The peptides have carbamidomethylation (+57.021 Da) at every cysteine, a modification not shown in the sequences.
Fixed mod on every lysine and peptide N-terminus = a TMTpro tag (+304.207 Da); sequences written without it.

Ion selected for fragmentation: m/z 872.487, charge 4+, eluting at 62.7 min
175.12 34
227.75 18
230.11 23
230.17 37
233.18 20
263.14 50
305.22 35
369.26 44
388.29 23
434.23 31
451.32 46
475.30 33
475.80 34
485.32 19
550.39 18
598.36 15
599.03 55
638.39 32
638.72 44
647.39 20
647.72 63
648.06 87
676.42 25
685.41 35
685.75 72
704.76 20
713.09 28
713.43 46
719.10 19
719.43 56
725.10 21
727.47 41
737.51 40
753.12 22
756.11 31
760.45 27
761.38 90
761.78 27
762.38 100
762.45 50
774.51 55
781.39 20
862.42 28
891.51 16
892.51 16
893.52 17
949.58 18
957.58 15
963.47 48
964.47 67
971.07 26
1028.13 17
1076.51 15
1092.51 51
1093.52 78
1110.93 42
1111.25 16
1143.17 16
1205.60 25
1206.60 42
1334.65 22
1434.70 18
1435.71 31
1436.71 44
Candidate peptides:
1) KPDAKPENFITQIETTPTETASR (0.99)
Chemical formula: C135[13C]21H255N33[15N]6O49; Calculated mass: 3485.9187 Da; Share of listed intensity explained: 26%; Protein's organism: Homo sapiens; Precursor neutral mass: 3485.919 Da
What each peak is: 175.12 [y(1)], 434.23 [y(4)], 761.38 [y(7)], 862.42 [y(8)], 963.47 [y(9)], 1092.51 [y(10)], 1205.60 [y(11)], 1434.70 [y(13)], 737.51 [b(1)], 369.26 [b(1)^2+], 475.30 [b(3)^2+], 598.36 [b(8)^3+], 305.22 [tag ion], 475.80 [b(3)^2+ iso1], 1435.71 [y(13) iso1], 1436.71 [y(13) iso2]

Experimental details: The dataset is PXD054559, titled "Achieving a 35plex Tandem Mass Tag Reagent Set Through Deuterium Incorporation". Sample origin: Homo sapiens. The sample: material: cells. The proteins had been digested by trypsin. Fragmentation used: HCD.